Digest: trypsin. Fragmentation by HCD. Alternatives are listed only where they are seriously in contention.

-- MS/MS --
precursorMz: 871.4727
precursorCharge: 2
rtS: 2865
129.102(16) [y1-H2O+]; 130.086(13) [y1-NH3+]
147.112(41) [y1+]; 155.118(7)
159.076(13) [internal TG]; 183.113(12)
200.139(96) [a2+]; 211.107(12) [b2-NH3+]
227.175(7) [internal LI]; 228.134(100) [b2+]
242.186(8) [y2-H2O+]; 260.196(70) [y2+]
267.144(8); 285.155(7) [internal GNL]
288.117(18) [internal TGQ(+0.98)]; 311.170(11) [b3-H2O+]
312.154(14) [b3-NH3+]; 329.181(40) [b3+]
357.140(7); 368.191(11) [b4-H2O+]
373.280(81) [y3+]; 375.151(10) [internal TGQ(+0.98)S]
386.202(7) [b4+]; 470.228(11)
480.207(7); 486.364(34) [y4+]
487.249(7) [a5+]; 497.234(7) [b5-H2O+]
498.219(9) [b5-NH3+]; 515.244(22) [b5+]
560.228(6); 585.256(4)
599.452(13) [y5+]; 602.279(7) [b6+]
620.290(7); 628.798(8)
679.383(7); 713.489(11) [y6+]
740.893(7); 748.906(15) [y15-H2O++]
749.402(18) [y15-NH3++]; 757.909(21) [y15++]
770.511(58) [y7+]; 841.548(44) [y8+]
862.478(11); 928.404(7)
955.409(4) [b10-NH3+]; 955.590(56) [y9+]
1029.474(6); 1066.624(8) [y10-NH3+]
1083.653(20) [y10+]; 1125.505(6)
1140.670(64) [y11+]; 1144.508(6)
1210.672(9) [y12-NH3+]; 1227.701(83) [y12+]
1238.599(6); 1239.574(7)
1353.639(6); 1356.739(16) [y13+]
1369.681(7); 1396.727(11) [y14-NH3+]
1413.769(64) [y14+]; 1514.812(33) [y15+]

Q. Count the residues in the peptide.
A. 17 residues long.

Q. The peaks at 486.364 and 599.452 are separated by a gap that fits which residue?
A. The distance between the peaks is 113.088, which fits the residue mass of leucine or isoleucine (L/I), 113.084.

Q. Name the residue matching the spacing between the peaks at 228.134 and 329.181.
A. It works out to 101.047, which fits threonine (T) (residue mass 101.048).

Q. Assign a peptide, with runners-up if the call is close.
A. NLTGQ(+0.98)SGQNAGNLIILK - confident

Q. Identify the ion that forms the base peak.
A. The m/z 228.134 peak is b2+, meaning the first 2 residues (NL), charge 1+.